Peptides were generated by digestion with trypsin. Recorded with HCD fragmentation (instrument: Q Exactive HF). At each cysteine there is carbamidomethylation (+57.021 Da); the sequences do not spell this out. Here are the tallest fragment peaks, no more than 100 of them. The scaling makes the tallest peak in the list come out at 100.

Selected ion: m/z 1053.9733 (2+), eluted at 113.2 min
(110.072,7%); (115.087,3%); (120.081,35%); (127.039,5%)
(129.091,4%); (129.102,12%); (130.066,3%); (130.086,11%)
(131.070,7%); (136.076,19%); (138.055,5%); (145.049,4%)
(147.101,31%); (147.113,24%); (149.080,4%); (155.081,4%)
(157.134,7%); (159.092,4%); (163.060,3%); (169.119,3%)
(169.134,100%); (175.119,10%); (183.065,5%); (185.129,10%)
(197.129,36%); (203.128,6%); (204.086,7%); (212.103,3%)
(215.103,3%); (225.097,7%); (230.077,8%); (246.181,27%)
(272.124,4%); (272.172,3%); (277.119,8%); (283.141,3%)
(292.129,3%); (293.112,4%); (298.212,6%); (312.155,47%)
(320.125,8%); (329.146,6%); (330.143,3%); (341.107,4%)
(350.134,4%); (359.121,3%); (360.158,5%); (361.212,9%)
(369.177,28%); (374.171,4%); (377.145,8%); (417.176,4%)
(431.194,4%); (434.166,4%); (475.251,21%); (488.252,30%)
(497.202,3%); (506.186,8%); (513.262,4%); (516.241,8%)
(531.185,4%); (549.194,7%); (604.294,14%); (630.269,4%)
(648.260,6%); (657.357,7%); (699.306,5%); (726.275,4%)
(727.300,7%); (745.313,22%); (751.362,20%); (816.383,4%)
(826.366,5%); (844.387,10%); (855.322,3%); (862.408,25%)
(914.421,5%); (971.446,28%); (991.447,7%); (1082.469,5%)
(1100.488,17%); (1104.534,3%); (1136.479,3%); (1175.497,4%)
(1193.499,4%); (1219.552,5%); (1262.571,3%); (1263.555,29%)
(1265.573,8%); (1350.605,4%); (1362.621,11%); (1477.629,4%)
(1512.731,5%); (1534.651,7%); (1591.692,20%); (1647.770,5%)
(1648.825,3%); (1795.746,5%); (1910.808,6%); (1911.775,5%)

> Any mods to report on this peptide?
The answer is no.

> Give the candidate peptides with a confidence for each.
PVDGFGGDVYEGYFENDVK (0.99)

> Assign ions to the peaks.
{"imm. F": 120.081, "y1-H2O": 129.102, "y1-NH3": 130.086, "imm. Y": 136.076, "y1": 147.113, "a2": 169.134, "b2": 197.129, "int(VD)": 215.103, "int(ND)": 230.077, "y2": 246.181, "int(VDG)": 272.124, "int(FE)": 277.119, "int(YE)": 293.112, "b3": 312.155, "int(DGF)": 320.125, "int(NDV)": 329.146, "int(END-H2O)": 341.107, "int(YEG)": 350.134, "int(END)": 359.121, "y3": 361.212, "b4": 369.177, "int(DGFG)": 377.145, "y4": 475.251, "a5": 488.252, "int(EGYF)": 497.202, "int(FEND)": 506.186, "b5": 516.241, "y5": 604.294, "b8-H2O": 727.300, "b8": 745.313, "y6": 751.362, "a9": 816.383, "b9-H2O": 826.366, "b9": 844.387, "y7": 914.421, "y8": 971.446, "y9-H2O": 1082.469, "y9": 1100.488, "b11": 1136.479, "b12-H2O": 1175.497, "y10": 1263.555, "y11": 1362.621, "y14": 1591.692, "y17": 1910.808}